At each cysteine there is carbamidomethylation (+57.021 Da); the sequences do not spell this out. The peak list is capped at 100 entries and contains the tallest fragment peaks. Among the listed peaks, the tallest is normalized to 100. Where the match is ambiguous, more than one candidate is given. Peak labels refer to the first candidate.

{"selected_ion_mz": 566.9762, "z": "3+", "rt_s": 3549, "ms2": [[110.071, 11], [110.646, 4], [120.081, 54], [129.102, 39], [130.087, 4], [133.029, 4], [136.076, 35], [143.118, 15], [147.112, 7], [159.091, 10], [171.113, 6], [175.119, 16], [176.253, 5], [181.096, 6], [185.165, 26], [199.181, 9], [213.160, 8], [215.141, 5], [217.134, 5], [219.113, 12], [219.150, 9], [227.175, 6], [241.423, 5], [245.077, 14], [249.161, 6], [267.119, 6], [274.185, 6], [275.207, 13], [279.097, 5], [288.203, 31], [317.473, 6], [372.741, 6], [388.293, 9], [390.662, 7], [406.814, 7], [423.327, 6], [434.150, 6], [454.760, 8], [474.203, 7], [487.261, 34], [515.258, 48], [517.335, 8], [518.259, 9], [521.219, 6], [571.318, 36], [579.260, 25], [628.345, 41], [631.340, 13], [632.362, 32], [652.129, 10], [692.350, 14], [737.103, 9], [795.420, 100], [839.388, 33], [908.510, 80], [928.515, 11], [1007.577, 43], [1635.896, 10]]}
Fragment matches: 147.112 = y1 +K | 275.207 = y2 +K | 388.293 = y3 +L | 517.335 = y4 +E | 632.362 = y5 +D | 795.420 = y6 +Y | 908.510 = y7 +L | 454.760 = y7^2 | 1007.577 = y8 +V | 579.260 = b6 | 692.350 = b7 +L | 129.102 = y1-H2O | 130.087 = y1-NH3 | 515.258 = b6-CH4SO | 628.345 = b7-CH4SO | 185.165 = internal VL-CO | 213.160 = internal VL | 219.113 = internal AF | 245.077 = internal DE | 279.097 = internal YD | 120.081 = F immonium | 136.076 = Y immonium
Rank 1: M[Oxidation]GGAFVLVLYDELKK
Probability: 0.50
Next best: M[Oxidation]GGAFVLVLYDEIKK (0.50)
I/L variants: identical fragment masses.
Measured neutral mass: 1697.907 Da

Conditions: The sample originates from Homo sapiens. Which fragmentation method? HCD.